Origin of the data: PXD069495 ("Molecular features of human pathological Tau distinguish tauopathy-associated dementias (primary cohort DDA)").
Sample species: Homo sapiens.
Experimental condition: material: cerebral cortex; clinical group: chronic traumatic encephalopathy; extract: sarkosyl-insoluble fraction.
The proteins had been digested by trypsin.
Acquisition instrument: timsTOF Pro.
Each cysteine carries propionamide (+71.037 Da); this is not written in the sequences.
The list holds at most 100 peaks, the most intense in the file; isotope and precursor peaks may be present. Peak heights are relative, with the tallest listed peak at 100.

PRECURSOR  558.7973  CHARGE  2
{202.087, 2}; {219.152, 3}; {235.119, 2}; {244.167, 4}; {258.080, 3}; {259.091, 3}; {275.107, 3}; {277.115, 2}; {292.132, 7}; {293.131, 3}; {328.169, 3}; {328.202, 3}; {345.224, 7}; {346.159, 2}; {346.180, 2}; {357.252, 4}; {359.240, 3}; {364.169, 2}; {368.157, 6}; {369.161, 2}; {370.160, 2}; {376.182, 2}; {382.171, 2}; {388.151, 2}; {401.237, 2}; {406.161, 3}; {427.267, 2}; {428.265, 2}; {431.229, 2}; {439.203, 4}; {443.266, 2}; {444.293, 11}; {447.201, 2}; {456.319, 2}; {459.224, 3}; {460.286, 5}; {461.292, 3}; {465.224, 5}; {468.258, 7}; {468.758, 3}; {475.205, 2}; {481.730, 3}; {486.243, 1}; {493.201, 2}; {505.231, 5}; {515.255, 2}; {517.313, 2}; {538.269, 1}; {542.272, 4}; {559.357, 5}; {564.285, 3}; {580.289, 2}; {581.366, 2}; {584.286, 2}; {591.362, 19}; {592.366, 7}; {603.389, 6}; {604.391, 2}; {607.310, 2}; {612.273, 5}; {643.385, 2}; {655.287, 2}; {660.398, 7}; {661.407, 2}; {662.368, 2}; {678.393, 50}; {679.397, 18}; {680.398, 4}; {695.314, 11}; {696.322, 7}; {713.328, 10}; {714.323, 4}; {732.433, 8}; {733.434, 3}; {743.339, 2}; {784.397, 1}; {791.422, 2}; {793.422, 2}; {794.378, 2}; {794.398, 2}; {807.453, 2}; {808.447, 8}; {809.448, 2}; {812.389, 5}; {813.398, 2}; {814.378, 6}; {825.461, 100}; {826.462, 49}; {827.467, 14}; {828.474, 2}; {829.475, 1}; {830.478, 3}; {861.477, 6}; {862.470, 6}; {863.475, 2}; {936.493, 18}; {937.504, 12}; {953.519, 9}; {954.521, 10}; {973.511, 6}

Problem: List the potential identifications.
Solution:
- YQFSFVGLR 0.99

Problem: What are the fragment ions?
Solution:
825.461: y7
678.393: y6
826.462: y7 isotope
591.362: y5
679.397: y6 isotope
936.493: y8-NH3
827.467: y7 2nd isotope
937.504: y8-NH3 isotope
444.293: y4
954.521: y8 isotope
953.519: y8
592.366: y5 isotope
345.224: y3
292.132: b2
468.258: y8-H2O++
680.398: y6 2nd isotope
468.758: y8-H2O++ isotope
328.202: y3-NH3
427.267: y4-NH3
655.287: b5-H2O
807.453: y7-H2O
828.474: y7 3rd isotope

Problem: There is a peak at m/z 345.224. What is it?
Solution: m/z 345.224: y3, the last 3 residues (GLR), charge 1+.

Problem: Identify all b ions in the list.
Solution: b2.

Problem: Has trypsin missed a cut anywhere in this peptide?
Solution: No missed cleavages.

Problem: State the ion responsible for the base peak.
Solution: The m/z 825.461 peak is y7, meaning the last 7 residues (FSFVGLR), charge 1+.